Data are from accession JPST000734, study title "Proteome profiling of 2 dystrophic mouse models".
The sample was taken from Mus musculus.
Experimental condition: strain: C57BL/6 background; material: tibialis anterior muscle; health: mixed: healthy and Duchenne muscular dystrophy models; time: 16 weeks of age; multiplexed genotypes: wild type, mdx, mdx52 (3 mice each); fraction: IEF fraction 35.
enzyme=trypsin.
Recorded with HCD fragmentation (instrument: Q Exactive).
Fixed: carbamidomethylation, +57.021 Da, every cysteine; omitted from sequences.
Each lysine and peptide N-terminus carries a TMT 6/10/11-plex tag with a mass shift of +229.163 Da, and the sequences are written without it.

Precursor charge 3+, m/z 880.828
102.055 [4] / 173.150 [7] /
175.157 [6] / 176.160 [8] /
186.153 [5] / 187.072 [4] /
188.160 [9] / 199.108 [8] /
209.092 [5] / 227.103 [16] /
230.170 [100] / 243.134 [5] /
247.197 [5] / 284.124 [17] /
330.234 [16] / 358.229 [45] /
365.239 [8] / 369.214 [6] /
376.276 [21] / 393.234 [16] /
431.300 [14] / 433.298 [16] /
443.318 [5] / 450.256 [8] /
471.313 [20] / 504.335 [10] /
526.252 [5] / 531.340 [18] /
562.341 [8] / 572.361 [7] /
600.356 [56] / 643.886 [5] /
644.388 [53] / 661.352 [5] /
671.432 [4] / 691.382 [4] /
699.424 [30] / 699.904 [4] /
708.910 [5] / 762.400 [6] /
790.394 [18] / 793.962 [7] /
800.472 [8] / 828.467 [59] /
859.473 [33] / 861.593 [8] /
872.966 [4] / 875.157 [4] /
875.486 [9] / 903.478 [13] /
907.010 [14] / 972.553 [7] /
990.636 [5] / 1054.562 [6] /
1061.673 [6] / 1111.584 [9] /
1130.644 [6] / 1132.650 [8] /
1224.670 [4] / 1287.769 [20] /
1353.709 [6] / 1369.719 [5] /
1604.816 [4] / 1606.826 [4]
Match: QLEVEPEGLEPEAEKQK
Conf.: 0.99
Not ruled out: none close
Modified residues: only the fixed ones
Intensity explained: 74%
From protein: Lon protease homolog, mitochondrial (Lonp1, Q8CGK3)
Taxon: Mus musculus
Stretches of unproven order: P6-E7, P11-E12
Peak labels: whole tag (230.170), b5 (828.467), b3 (600.356), y7²⁺ (644.388), b1 (358.229), b4 (699.424), y1 (376.276), y7 (1287.769), b2 (471.313), y5²⁺ (531.340), internal-PEG (284.124), internal-EP (227.103), a1 (330.234), y3²⁺ (431.300), y12²⁺ (907.010), y2 (504.335), b8 (1111.584), precursor-NH3³⁺+i (875.486), internal-EP-CO (199.108), y3 (861.593), a5 (800.472), a3 (572.361), y10²⁺ (793.962), y5 (1061.673), b7 (1054.562), b10 (1353.709), a2 (443.318), internal-LE (243.134), internal-PEGLE (526.252), y4 (990.636), internal-EP-H2O (209.092), y8²⁺ (708.910), a4 (671.432), precursor-NH3³⁺ (875.157), b9 (1224.670), y8-H2O²⁺ (699.904), E immonium (102.055), internal-EG (187.072)